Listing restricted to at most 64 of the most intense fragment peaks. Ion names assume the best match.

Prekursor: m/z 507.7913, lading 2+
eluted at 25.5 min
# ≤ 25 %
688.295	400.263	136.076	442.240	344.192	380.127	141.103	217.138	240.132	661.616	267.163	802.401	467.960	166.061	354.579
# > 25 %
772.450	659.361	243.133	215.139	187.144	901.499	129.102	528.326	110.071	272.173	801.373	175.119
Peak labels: 175.119 -> y1; 272.173 -> y2; 400.263 -> y3; 528.326 -> y4; 659.361 -> y5; 772.450 -> y6; 901.499 -> y7; 243.133 -> b2; 442.240 -> y7-H2O(2+); 215.139 -> a2
Suggested sequence: IEIMQKPR
Est. probability: 0.99
Other candidates: none
Mods: none
Molecular formula: C44H79N13O12S
Explained intensity: 58%
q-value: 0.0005
From protein: Matrilysin (MMP7, P09237)
Location: 79-86
Species: Homo sapiens
Observed mass: 1013.568 Da
Order taken from the database: none

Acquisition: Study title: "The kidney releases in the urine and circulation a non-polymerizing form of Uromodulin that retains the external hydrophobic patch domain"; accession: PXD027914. Sample source (organism): Homo sapiens. Experimental condition: material: urine; method: Orbitrap Exploris 480, FAIMS 3 compensation voltages, 180 min gradient. Digestion enzyme: trypsin. MS2 fragmentation method: HCD.